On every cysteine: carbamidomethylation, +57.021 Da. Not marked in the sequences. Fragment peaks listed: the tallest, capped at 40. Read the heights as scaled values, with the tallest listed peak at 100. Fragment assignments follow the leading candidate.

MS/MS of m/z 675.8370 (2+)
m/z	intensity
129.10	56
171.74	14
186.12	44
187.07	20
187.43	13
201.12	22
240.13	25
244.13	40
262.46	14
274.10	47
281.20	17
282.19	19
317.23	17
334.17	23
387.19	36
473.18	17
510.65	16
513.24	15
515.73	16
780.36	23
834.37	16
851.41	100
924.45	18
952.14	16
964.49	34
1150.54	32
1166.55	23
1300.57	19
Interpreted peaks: y_7 (851.41); int. SGE (274.10); b_4 (387.19); y_8 (964.49); y_10 (1150.54); b_3-H2O (240.13); y_6 (780.36); b_2 (201.12); y_7-NH3 (834.37)
Leading candidate: LSGEIAEQYQGR
Estimated confidence: 90%
Mods: none
Elemental formula: C57H91N17O21
Mass error: +1.4 ppm
Share of listed intensity explained: 45%
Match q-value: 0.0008
Protein: Peptidase S49 domain-containing protein (LOC112280451, A0A2K1KUG2)
Location: 191-202
Neutral mass: 1349.659 Da
Residues whose order the peaks leave open: L1-S2, G3-E4, E7-R12

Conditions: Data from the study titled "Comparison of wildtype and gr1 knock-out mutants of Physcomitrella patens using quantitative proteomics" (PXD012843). The sample analysed here came from Physcomitrium patens. Sample details: material: protonema; treatment: low light; mixed genotypes: wild type background (plastid roGFP2 sensor line) and gr1 knockout. Protein cleavage by trypsin. Acquisition: HCD on Q Exactive.